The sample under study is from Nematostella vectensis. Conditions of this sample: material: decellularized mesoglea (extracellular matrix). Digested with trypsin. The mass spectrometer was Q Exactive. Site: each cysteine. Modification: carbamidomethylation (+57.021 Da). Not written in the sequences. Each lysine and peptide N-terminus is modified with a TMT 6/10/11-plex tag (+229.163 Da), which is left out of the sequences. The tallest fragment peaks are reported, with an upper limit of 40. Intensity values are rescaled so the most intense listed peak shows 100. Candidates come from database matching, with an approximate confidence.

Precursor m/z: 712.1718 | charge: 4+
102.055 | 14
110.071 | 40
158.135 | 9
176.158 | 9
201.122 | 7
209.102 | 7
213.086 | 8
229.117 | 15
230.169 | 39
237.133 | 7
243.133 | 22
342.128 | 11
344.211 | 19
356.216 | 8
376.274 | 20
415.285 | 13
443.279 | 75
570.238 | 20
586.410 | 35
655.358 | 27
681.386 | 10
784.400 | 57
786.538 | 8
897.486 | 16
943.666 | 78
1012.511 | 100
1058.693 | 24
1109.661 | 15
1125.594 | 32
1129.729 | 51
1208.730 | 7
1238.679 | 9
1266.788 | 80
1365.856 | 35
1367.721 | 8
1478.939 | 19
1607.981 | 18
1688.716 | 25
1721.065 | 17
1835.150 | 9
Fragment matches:
m/z 376.274: y1 +K
m/z 586.410: y3 +PL
m/z 943.666: y4 +K
m/z 1058.693: y5 +D
m/z 1129.729: y6 +A
m/z 1266.788: y7 +H
m/z 1365.856: y8 +V
m/z 1478.939: y9 +L
m/z 1607.981: y10 +E
m/z 1721.065: y11 +L
m/z 344.211: b1 +N
m/z 443.279: b2 +V
m/z 655.358: b4 +PD
m/z 784.400: b5 +E
m/z 897.486: b6 +L
m/z 1012.511: b7 +D
m/z 1125.594: b8 +I
m/z 1238.679: b9 +L
m/z 1367.721: b10 +E
m/z 415.285: a2
m/z 201.122: int. LD-CO
m/z 209.102: int. HA
m/z 213.086: int. PD
m/z 229.117: int. LD
m/z 237.133: int. VH
m/z 243.133: int. EL
m/z 342.128: int. PDE
m/z 356.216: int. ILE
m/z 570.238: int. PDELD
m/z 681.386: int. HADK
m/z 102.055: immonium E
m/z 110.071: immonium H
m/z 230.169: whole tag
Peptide: NVPDELDILELVHADKPLK
Chance of being right: 99%
Mods: only the fixed ones
Elemental formula: C121[13C]12H220N27[15N]3O37
Error: +0.4 ppm
Cleavages seen: 16 of 18
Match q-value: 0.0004
Protein's organism: Nematostella vectensis
Measured neutral mass: 2844.658 Da
Stretches of unproven order: P3-D4, P17-L18